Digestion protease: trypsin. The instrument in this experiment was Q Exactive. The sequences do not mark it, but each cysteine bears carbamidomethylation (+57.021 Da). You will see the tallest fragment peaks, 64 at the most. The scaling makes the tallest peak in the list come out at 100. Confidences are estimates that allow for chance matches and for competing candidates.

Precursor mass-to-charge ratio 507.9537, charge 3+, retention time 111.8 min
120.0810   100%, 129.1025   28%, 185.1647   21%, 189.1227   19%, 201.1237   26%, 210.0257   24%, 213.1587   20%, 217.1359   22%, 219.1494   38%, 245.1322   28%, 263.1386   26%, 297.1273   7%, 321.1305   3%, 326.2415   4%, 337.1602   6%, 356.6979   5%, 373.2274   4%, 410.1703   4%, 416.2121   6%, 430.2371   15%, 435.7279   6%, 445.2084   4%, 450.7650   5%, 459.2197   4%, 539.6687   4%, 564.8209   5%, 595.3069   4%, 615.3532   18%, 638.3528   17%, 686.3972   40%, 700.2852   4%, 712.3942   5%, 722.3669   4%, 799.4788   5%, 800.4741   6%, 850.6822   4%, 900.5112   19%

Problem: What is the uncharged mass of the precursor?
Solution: That works out to 1520.839 Da: (m/z − 1.00728) × 3.

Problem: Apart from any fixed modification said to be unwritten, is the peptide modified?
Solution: No, none to report.

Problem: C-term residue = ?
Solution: Arginine [R].

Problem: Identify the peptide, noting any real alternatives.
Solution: VFFDITIAGKPTGR - high

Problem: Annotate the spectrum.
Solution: 430.2371 y4; 615.3532 y6; 686.3972 y7; 799.4788 y8; 900.5112 y9; 450.7650 y9^2; 564.8209 y11^2; 638.3528 y12^2; 219.1494 a2; 410.1703 int. FFD; 120.0810 imm. F